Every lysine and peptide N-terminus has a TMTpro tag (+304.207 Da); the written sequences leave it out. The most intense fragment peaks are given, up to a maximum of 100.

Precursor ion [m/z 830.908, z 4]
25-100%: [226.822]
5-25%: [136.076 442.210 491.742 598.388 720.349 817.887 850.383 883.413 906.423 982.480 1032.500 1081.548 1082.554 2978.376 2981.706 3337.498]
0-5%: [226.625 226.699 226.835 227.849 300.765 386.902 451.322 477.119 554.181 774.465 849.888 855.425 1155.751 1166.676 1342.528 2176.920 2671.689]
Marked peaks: y1 +K = 451.32, y2 +F = 598.39, y6 = 1032.50, y12^2+ = 849.89, y13^2+ +L = 906.42, b4 = 720.35, b5 +Y = 883.41, b6 +V = 982.48, b7 +V = 1081.55, y12-64^2+ = 817.89, imm. Y = 136.08, y12^2+ 13C = 850.38
Candidate: EGDNYVVLSDILGDEDHLGDM[Oxidation]DFK (90%)
Theoretical neutral mass: 3319.6051 Da; Intensity explained: 32%; Cleavages seen: 9 of 23; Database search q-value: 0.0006

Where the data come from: enzyme=trypsin. The mass spectrometer used for acquisition was Orbitrap Fusion Lumos.